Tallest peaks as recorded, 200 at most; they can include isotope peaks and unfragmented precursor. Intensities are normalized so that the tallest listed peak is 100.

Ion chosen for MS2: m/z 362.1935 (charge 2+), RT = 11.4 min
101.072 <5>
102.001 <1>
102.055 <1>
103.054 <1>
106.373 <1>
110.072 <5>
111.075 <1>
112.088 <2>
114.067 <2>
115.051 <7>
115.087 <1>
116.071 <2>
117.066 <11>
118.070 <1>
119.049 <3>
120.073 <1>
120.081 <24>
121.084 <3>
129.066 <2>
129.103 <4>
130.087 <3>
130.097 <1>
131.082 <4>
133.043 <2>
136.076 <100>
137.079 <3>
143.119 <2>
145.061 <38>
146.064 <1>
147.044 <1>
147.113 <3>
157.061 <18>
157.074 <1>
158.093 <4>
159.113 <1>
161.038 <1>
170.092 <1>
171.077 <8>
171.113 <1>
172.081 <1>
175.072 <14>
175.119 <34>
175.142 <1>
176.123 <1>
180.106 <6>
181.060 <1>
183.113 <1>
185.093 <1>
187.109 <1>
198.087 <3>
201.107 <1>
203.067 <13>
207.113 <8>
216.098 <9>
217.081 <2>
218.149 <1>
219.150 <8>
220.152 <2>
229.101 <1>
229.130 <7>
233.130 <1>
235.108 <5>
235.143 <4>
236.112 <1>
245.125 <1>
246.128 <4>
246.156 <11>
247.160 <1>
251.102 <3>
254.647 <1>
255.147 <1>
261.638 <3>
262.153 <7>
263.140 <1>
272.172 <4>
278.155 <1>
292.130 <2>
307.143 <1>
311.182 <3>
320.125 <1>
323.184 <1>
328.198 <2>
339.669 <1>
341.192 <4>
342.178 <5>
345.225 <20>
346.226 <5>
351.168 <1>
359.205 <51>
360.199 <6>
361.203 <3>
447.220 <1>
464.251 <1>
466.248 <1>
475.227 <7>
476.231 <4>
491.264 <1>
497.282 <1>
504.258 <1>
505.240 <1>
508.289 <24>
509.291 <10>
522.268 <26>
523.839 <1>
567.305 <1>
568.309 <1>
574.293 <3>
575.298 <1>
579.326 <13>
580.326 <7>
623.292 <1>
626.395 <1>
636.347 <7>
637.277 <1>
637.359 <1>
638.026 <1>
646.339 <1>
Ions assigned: y1 +R 175.119; y2 +A 246.156; y3 +V 345.225; y4 +Y 508.289; y4 2+ 254.647; y5 +A 579.326; y6 +G 636.347; b2 +SG 145.061; b3 +A 216.098; y1-NH3 158.093; y2-NH3 229.130; y3-NH3 328.198; y4-NH3 491.264; b3-H2O 198.087; a2 117.066; GA-CO internal 101.072; GA internal 129.066; VA-CO internal 143.119; VA internal 171.113; AY-CO internal 207.113; AY internal 235.108; YV-CO internal 235.143; YV internal 263.140; GAY internal 292.130; R-NH3 immonium 112.088; Y immonium 136.076; a2 isotope 118.070; Y immonium isotope 137.079; b2 isotope 146.064; y1 isotope 176.123; AY internal isotope 236.112; y2 isotope 247.160; y4 2+ isotope 255.147; y3 isotope 346.226; y4 isotope 509.291; y5 isotope 580.326
Shortlist: {"SGAYVAR": 0.99}
Modifications: none | Molecular formula: C31H50N10O10 | Calculated mass: 722.3711 Da | Bonds covered: 6 of 6 | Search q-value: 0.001 | Protein match: S-adenosylmethionine synthase 1 (SAM1, Q0DKY4) | Protein positions: 284-290 | Organism: Oryza sativa | Stretches of unproven order: none

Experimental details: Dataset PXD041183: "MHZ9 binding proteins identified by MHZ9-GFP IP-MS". Species: Oryza sativa. Recorded for this sample: material: etiolated seedlings; treatment: ethylene; dose: 10 μL/L; time: 8 h ethylene, 2-day-old seedlings; extract: GFP-Trap immunoprecipitation. The peptides come from proteins digested with trypsin. Instrument = Q Exactive.